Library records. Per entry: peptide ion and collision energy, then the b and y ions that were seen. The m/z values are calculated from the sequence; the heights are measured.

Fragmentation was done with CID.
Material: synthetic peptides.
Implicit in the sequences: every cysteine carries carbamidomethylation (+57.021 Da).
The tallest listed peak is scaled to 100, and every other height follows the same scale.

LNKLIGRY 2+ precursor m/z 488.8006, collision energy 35
(182.081 14) "y1"
(228.134 13) "b2"
(311.190 2) "y5^2+"
(338.182 14) "y2"
(356.229 19) "b3"
(375.237 53) "y6^2+"
(395.204 45) "y3"
(398.264 23) "b7^2+"
(432.259 28) "y7^2+"
(469.313 38) "b4"
(508.288 88) "y4"
(582.397 18) "b5"
(621.372 100) "y5"
(749.467 29) "y6"
(795.520 11) "b7"
(863.510 2) "y7"

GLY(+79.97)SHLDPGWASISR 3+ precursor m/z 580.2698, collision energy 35
(171.113 3) "b2"
(175.119 3) "y1"
(262.151 8) "y2"
(319.620 3) "b5^2+"
(360.195 7) "y6^2+"
(375.235 11) "y3"
(376.162 5) "b6^2+"
(388.706 2) "y7^2+"
(414.142 6) "b3"
(433.676 45) "b7^2+"
(437.233 100) "y8^2+"
(462.267 50) "y4"
(482.202 4) "b8^2+"
(494.746 29) "y9^2+"
(501.174 8) "b4"
(510.713 18) "b9^2+"
(533.304 80) "y5"
(551.288 17) "y10^2+"
(603.753 71) "b10^2+"
(619.817 3) "y11^2+"
(638.233 8) "b5"
(639.271 36) "b11^2+"
(663.333 5) "y12^2+"
(682.787 12) "b12^2+"
(719.383 13) "y6"
(739.329 24) "b13^2+"
(751.317 5) "b6"
(776.405 12) "y7"
(782.845 7) "b14^2+"
(784.848 74) "y13^2+"
(841.390 3) "y14^2+"
(866.344 63) "b7"
(873.458 25) "y8"
(963.397 2) "b8"
(988.485 5) "y9"
(1020.419 10) "b9"

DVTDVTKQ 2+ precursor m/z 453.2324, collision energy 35
(147.076 40) "y1"
(215.103 35) "b2"
(275.171 12) "y2"
(316.150 9) "b3"
(346.185 9) "y6^2+"
(376.219 28) "y3"
(380.198 7) "b7^2+"
(395.719 7) "y7^2+"
(431.177 53) "b4"
(475.287 14) "y4"
(530.246 35) "b5"
(590.314 19) "y5"
(631.293 28) "b6"
(691.362 100) "y6"
(759.388 79) "b7"

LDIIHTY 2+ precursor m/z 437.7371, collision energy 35
(182.081 4) "y1"
(229.118 47) "b2"
(283.129 6) "y2"
(296.676 1) "b5^2+"
(323.682 9) "y5^2+"
(342.202 16) "b3"
(347.200 2) "b6^2+"
(420.188 26) "y3"
(455.286 4) "b4"
(533.272 39) "y4"
(592.345 5) "b5"
(646.356 100) "y5"
(693.393 5) "b6"
(761.383 22) "y6"

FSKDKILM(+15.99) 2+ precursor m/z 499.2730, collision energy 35
(166.053 76) "y1"
(235.108 15) "b2"
(260.662 6) "y4^2+"
(279.137 26) "y2"
(360.208 29) "b6^2+"
(363.203 12) "b3"
(382.223 74) "y6^2+"
(392.221 6) "y3"
(416.750 29) "b7^2+"
(425.739 74) "y7^2+"
(478.230 44) "b4"
(520.316 9) "y4"
(606.325 12) "b5"
(635.343 65) "y5"
(719.409 21) "b6"
(763.438 44) "y6"
(832.493 100) "b7"
(850.470 15) "y7"